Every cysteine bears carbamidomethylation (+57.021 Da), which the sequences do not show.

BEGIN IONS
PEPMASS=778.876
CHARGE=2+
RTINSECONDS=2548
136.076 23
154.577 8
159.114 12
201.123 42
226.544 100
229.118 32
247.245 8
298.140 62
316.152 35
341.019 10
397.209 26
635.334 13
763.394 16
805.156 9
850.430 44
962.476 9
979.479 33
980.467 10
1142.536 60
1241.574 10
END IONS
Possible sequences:
#1 DLSVYESGAQATTSK, 0.99
Modified residues: none
Explained intensity: 69%
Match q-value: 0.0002
Fragment ions: immonium Y at 136.08; a2 at 201.12; b2 at 229.12; b3-H2O at 298.14; b3 at 316.15; b4-H2O at 397.21; y6 at 635.33; y8 at 763.39; y9 at 850.43; y10 at 979.48; y11 at 1142.54

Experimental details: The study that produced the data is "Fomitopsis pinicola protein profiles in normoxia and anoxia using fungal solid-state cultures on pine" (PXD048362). The sample was obtained from Fomitopsis pinicola. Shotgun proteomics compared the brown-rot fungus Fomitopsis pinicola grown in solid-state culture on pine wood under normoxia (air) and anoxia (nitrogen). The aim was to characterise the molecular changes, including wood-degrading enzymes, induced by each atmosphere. Proteins were cut into peptides with trypsin. Note that the instrument was Orbitrap Exploris 480.